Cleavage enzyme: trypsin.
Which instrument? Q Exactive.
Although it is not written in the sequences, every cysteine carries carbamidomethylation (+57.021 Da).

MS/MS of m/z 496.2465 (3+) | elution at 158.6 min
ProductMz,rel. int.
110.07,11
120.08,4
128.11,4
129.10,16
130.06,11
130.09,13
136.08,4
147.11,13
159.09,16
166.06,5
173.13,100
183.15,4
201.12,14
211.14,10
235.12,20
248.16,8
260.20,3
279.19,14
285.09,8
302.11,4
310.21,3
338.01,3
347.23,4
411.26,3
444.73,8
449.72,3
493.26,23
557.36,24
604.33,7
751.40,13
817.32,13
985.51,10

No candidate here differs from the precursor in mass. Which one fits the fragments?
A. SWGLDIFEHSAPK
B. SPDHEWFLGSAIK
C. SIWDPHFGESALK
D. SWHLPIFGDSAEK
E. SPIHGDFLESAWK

C fits best. b and y ion matches: 1 for A, 2 for B, 8 for C, 1 for D and 1 for E.

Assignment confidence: firm
Assigned peaks: y1 at 147.11 | y2 at 260.20 | y6 at 604.33 | y7 at 751.40 | y8++ at 444.73 | y9 at 985.51 | y9++ at 493.26 | b2 at 201.12 | y1-H2O at 129.10 | y1-NH3 at 130.09 | a2 at 173.13 | internal-PH at 235.12 | internal-WD at 302.11 | imm(H) at 110.07 | imm(F) at 120.08 | imm(W) at 159.09